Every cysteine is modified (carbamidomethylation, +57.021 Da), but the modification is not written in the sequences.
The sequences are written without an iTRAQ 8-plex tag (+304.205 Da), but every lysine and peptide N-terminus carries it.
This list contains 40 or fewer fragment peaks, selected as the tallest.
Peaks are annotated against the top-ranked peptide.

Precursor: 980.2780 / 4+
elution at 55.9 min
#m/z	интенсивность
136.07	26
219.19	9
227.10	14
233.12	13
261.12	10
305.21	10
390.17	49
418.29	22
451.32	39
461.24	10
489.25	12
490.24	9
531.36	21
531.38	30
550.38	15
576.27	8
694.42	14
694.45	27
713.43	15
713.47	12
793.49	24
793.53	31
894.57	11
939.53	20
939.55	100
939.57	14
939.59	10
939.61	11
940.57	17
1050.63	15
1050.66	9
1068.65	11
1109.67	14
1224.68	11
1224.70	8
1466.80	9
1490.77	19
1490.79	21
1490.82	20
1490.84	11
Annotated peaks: 136.07 is Imm-Y | 227.10 is internal PE | 261.12 is internal PY | 390.17 is internal PYE | 418.29 is b1 | 451.32 is y1 | 531.38 is b2 | 550.38 is y2 | 576.27 is internal PYEVS | 694.45 is b3 | 894.57 is b5 | 939.55 is y5 | 1050.63 is b7-H2O | 1109.67 is y7 | 1224.68 is y8 | 1466.80 is y10 | 1490.77 is b11
Best match: LLYVTSSYGSDIPYEVSSSVELN[Deamidated]GLPEYVK
Estimated probability: 85%
Alternatives: nothing close
Mods: deamidation on N23
Theoretical neutral mass: 3917.0335 Da
Share of listed intensity explained: 56%
Bonds covered: 11 of 29
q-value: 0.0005
Protein: Agglutinin (Ahy_B09g099017, A0A444XSM6)
Location: 218-247
Organism: Arachis hypogaea
Order not shown by the fragments: V4-T5, S6-D11, I12-V20, E21-L22, G24-L25, P26-Y28

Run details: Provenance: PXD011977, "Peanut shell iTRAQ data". Origin (species): Arachis hypogaea. Recorded for this sample: run type: fraction series; material: shell; extract: high-pH reversed-phase peptide fraction; itraq channels: mixed treatment conditions. Digestion was done with trypsin. The measurements were made on TripleTOF 5600.